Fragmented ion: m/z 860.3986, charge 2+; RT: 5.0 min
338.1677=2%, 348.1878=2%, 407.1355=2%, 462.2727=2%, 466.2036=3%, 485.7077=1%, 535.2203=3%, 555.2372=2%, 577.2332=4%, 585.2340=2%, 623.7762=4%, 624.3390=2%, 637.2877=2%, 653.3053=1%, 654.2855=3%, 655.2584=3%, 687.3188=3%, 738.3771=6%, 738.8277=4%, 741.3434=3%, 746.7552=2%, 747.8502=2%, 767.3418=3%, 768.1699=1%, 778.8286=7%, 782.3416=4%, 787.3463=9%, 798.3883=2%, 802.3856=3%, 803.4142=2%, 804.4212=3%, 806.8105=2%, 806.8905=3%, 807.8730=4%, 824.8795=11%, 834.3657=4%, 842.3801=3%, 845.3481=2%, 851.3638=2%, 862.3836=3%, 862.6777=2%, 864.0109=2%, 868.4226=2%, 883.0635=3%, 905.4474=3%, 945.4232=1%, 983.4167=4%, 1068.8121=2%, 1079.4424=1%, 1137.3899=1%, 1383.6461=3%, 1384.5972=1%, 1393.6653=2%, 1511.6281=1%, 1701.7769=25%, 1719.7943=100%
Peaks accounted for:
y3 +NSK: 348.1878
y5 +YL: 624.3390
y6 +N: 738.3771
y12: 1383.6461
y14 2+ +HQ: 824.8795
b4: 466.2036
b6 +ST: 654.2855
b7 +Q: 782.3416
b14 2+: 787.3463
b5-H2O: 535.2203
b10-NH3: 1079.4424
b14-NH3 2+: 778.8286
precursor: 1719.7943
ID: AHQESTQAENYLNSK
Estimated probability: 99%
Molecular formula: C71H110N22O28
Monoisotopic mass: 1718.7860 Da
Bonds covered: 9 of 14
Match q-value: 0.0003
Organism: Mus musculus
Neutral mass: 1718.783 Da

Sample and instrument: Sample: Mus musculus. Conditions of this sample: method: nanoLC-MS/MS, timsTOF Pro. Enzyme used for proteolysis: trypsin.